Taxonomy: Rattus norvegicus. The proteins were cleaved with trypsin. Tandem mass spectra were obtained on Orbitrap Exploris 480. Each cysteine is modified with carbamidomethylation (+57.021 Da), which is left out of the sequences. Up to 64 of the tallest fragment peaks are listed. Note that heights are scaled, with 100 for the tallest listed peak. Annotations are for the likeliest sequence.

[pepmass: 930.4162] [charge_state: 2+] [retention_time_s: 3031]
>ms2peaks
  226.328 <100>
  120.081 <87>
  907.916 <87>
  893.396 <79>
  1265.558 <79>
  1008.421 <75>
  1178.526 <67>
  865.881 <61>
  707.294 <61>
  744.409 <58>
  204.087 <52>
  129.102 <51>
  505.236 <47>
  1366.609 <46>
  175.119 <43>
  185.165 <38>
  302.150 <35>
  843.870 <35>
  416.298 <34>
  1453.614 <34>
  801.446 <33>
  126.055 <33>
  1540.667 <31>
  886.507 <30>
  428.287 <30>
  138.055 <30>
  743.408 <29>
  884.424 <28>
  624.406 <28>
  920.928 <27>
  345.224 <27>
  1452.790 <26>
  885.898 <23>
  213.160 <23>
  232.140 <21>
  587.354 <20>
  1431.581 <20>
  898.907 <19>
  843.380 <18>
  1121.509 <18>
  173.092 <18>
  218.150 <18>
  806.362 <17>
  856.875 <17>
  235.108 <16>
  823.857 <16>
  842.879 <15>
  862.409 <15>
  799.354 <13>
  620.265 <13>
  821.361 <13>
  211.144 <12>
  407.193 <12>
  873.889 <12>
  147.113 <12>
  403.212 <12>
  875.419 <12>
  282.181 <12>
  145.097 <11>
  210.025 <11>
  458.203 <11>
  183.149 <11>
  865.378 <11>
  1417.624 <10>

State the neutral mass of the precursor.
It is 1858.818 Da, since (m/z − 1.00728) × 2 gives that value.

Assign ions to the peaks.
120.081 immonium F, 893.396 y9, 1265.558 y13, 1008.421 y10, 1178.526 y12, 707.294 y7, 505.236 y5, 1366.609 y14, 175.119 y1, 302.150 b3-H2O, 1540.667 y16, 885.898 y18-H2O 2+, 232.140 y2, 1121.509 y11, 173.092 b2, 806.362 y8, 235.108 FS internal, 620.265 y6, 407.193 b4, 145.097 a2

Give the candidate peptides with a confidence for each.
  ATFSSTSGLDSVSDSGEGR [0.99]